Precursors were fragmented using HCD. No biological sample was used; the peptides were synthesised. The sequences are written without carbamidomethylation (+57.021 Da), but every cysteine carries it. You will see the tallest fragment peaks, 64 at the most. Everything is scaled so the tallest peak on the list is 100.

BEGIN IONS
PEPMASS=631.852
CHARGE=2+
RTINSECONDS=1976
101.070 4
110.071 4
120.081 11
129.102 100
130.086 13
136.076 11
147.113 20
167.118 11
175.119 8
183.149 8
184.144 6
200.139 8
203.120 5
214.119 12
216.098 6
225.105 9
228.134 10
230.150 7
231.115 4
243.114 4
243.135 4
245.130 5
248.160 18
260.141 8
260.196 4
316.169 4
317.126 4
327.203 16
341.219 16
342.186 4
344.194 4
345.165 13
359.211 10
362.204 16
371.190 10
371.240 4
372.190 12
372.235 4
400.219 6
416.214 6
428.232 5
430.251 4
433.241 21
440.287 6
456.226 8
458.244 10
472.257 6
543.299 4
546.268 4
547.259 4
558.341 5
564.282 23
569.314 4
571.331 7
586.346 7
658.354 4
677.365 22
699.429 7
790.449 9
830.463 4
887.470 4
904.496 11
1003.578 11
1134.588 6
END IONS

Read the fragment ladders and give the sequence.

With m/z 631.852 and charge 2+, the precursor has a neutral mass of 1261.689 Da.

The y ions, taken from the C-terminus, build up from water plus a proton (19.018):
y1 147.113: +128.095 = K
y2 248.160: +101.047 = T
y3 362.204: +114.044 = N
y4 433.241: +71.037 = A
y5 564.282: +131.041 = M
y6 677.365: +113.083 = L/I
y7 790.449: +113.084 = L/I
y8 904.496: +114.047 = N
The last y ion falls 358.20 short of MH+, which corresponds to an unread stretch

The b series goes from the N-terminus, and its starting value is a proton (1.007):
b2 260.141: +259.134 = a gap consistent with K + M
b3 359.211: +99.070 = V
b(n) 699.429: +340.218 = an unread stretch
b(n) 830.463: +131.034 = M

Sequence with mass gaps: [259.134 Da]VNLLMANTK. Mass does not tell L from I, so L stands for either.

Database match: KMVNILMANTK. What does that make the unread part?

KM accounts for the 259.134 gap (calc. 259.135).
The whole peptide comes to 1261.689 Da, against 1261.689 measured.

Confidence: confident, 99%
Labelled peaks: 147.113 is y1; 248.160 is y2; 362.204 is y3; 433.241 is y4; 564.282 is y5; 677.365 is y6; 790.449 is y7; 904.496 is y8; 260.141 is b2; 359.211 is b3; 699.429 is b6; 830.463 is b7; 129.102 is y1-H2O; 130.086 is y1-NH3; 230.150 is y2-H2O; 344.194 is y3-H2O; 416.214 is y4-NH3; 546.268 is y5-H2O; 547.259 is y5-NH3; 887.470 is y8-NH3; 243.114 is b2-NH3; 342.186 is b3-NH3; 456.226 is b4-NH3; 569.314 is b5-NH3; 200.139 is internal-NI-CO; 203.120 is internal-MV-CO; 214.119 is internal-VN; 216.098 is internal-NT; 228.134 is internal-NI; 231.115 is internal-MV; 245.130 is internal-LM; 316.169 is internal-LMA; 317.126 is internal-MAN; 327.203 is internal-VNI; 341.219 is internal-NIL; 440.287 is internal-VNIL; 458.244 is internal-MVNI; 472.257 is internal-NILM